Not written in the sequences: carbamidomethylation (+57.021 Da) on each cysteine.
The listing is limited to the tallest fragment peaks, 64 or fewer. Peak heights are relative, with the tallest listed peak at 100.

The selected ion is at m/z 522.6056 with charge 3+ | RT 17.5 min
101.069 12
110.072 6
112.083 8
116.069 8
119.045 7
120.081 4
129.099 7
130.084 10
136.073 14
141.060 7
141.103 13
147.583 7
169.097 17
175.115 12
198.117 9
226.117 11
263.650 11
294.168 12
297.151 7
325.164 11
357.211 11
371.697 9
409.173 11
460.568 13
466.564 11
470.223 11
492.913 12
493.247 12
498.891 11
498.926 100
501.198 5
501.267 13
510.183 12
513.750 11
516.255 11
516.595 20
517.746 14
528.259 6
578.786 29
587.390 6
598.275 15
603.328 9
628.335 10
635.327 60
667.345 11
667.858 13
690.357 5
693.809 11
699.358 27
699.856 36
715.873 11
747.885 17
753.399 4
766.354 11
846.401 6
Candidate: APQLTSPELM[+15.9949]ALTR plus a sodium ion in place of a proton (+21.982 Da), site not determined [about even]
Marked peaks:
528.259,y9^2
578.786,y10^2
635.327,y11^2
699.358,y12^2
747.885,y13^2
498.926,y13^3
169.097,b2
297.151,b3
846.401,b8
603.328,y11-CH4SO^2
690.357,y12-H2O^2
141.103,a2
501.267,precursor-CH4SO^3
516.595,precursor-H2O^3
699.856,y12^2 iso1

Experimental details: enzyme=trypsin. Fragmentation = HCD.